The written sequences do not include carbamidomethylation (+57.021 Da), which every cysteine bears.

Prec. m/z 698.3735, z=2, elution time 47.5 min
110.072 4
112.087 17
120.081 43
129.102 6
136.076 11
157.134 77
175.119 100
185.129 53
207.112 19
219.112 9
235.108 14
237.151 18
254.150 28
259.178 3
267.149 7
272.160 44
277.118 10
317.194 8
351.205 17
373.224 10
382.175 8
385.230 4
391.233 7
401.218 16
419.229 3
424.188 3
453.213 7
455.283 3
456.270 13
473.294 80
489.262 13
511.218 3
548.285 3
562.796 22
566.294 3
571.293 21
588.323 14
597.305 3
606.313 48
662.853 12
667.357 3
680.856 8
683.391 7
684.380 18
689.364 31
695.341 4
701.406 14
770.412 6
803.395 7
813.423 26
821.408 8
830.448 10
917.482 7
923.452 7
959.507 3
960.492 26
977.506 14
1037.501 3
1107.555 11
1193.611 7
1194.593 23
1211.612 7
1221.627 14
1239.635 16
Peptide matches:
1. ALSFFELDAARR, probability 99%
Theoretical neutral mass: 1394.7306 Da
Precursor mass error: +1.3 ppm
Matched intensity: 86%
Protein: Soluble lytic murein transglycosylase SdpA (sdpA, A0A0H3C7P1)
Position in protein: 101-112
Measured neutral mass: 1394.732 Da
Cleavage: one end was not made by the enzyme
Stretches of unproven order: A9-R11
Interpreted peaks:
110.072 4 ?
112.087 17 Imm-R-NH3
120.081 43 Imm-F
129.102 6 ?
136.076 11 ?
157.134 77 a2
175.119 100 y1
185.129 53 b2
207.112 19 int SF-CO
219.112 9 ?
235.108 14 int SF
237.151 18 ?
254.150 28 b3-H2O
259.178 3 ?
267.149 7 ?
272.160 44 b3
277.118 10 int FE
317.194 8 ?
351.205 17 y6++
373.224 10 ?
382.175 8 int SFF
385.230 4 y3-NH3
391.233 7 a4
401.218 16 b4-H2O
419.229 3 b4
424.188 3 int FFE
453.213 7 ?
455.283 3 y4-H2O
456.270 13 y4-NH3
473.294 80 y4
489.262 13 y8++
511.218 3 int SFFE
548.285 3 b5-H2O
562.796 22 y9++
566.294 3 b5
571.293 21 y5-NH3
588.323 14 y5
597.305 3 y10-H2O++
606.313 48 y10++
662.853 12 y11++
667.357 3 ?
680.856 8 ?
683.391 7 y6-H2O
684.380 18 y6-NH3
689.364 31 precursor-H2O++
695.341 4 b6
701.406 14 y6
770.412 6 ?
803.395 7 ?
813.423 26 y7-NH3
821.408 8 ?
830.448 10 y7
917.482 7 ?
923.452 7 b8
959.507 3 y8-H2O
960.492 26 y8-NH3
977.506 14 ?
1037.501 3 ?
1107.555 11 y9-NH3
1193.611 7 y10-H2O
1194.593 23 y10-NH3
1211.612 7 y10
1221.627 14 b11
1239.635 16 ?

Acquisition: Sample species: Caulobacter vibrioides. The digest was prepared with trypsin. Fragmentation by HCD; spectra measured on Q Exactive Plus.